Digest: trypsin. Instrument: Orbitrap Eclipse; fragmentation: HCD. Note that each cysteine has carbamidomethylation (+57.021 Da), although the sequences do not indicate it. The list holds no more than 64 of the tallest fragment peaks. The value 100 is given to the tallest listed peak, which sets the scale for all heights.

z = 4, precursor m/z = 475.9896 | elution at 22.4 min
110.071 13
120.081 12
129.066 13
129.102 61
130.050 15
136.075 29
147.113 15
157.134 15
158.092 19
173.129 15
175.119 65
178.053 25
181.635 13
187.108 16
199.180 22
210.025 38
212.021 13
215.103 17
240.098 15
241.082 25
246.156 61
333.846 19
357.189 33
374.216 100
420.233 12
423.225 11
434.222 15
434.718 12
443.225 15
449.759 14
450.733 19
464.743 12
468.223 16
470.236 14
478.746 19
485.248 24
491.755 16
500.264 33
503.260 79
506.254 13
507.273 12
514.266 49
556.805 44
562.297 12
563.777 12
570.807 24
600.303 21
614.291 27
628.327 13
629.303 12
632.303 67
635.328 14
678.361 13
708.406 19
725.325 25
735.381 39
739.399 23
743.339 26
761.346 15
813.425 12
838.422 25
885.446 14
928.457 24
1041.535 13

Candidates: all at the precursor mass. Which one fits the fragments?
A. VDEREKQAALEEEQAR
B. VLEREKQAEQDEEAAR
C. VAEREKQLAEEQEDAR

A fits best. Matched fragment ions of the b and y series: 13 for A, 2 for B and 3 for C.

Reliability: 99%
Explained peaks:
175.119 y1
246.156 y2
374.216 y3
503.260 y4
632.303 y5
761.346 y6
215.103 b2
885.446 b7
443.225 b7^2
478.746 b8^2
514.266 b9^2
570.807 b10^2
635.328 b11^2
158.092 y1-17
357.189 y3-17
485.248 y4-18
614.291 y5-18
743.339 y6-18
563.777 y10-18^2
628.327 y11-17^2
434.222 b7-18^2
434.718 b7-17^2
470.236 b8-17^2
562.297 b10-17^2
187.108 a2